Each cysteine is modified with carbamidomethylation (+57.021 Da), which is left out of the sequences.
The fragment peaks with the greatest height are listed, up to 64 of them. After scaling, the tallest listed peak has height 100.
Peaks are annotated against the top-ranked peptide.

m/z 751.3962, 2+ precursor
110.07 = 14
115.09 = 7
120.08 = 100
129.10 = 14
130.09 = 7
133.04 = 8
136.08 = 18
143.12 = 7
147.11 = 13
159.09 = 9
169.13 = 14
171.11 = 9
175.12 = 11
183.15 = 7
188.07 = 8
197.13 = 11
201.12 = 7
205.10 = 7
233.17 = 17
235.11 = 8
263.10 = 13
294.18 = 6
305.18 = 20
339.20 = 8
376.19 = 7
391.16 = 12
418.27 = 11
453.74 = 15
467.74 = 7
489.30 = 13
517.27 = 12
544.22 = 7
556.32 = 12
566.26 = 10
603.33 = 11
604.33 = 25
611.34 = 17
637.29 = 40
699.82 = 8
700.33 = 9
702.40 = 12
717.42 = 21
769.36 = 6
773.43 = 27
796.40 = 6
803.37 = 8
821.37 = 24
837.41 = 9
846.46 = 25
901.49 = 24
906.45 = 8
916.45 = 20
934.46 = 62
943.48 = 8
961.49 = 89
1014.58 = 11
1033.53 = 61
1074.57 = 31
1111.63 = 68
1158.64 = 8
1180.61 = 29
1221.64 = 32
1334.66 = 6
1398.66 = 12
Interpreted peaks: 175.12: y1; 603.33: y4; 702.40: y5; 773.43: y6; 901.49: y7; 1014.58: y8; 1111.63: y9; 556.32: y9^2+; 263.10: b2; 391.16: b3; 611.34: y10-H2O^2+; 235.11: a2; 339.20: int. QPL; 120.08: F immonium; 159.09: W immonium
Match: FDQPLQAVEWLR
Confidence: 0.99
Formula: C70H104N18O19; Explained intensity: 29%; Bonds covered: 8 of 11; Order not shown by the fragments: F1-D2, E9-L11
Apparently also in the isolation window: VAEEHAPSIVFIDEIDAIGTK/3 at m/z 752.07, with 147.11: y1; 171.11: b2; 305.18: y3; 418.27: y4; 489.30: y5; 566.26: b5; 604.33: y6; 637.29: b6; 717.42: y7; 846.46: y8; 934.46: b9; 961.49: y9; 1033.53: b10; 1074.57: y10; 1180.61: b11; 1221.64: y11

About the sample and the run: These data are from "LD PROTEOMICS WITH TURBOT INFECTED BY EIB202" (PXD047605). Source species: Scophthalmus maximus. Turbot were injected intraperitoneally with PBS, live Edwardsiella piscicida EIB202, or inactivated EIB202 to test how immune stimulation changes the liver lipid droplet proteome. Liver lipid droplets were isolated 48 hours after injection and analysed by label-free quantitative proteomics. Enzyme used for proteolysis: trypsin. Spectra from Q Exactive HF, fragmentation method HCD.